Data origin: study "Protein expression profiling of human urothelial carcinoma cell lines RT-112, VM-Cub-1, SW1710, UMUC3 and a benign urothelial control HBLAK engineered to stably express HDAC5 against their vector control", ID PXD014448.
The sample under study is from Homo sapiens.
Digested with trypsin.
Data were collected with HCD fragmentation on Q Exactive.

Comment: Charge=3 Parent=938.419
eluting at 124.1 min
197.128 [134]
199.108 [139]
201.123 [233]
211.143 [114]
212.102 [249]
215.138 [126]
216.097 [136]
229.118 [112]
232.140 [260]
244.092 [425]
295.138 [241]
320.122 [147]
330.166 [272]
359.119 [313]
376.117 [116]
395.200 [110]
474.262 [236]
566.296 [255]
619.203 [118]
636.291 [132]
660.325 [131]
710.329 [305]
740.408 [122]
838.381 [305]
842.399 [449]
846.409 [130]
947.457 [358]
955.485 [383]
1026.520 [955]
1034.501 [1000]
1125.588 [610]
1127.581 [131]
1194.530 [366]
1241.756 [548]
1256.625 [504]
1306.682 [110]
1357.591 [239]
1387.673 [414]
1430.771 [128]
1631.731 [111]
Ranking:
1. SSYFWLC(+57.02)NALDVYC(+57.02)PVQWEYGR [0.90]
Modified residues: carbamidomethylation on C7 and carbamidomethylation on C14
Elemental formula: C130H177N31O36S2
Backbone bonds with an ion: 7 of 21
Source protein: Glutamine--tRNA ligase (QARS1, P47897)
Order taken from the database: S1-D11, V12-Y13, P15-V16, W18-E19, G21-R22
Marked peaks: y2 = 232.140, b3-H2O = 320.122, y3 = 395.200, y5 = 710.329, y6 = 838.381, y8 = 1034.501, y9 = 1194.530, b11 = 1357.591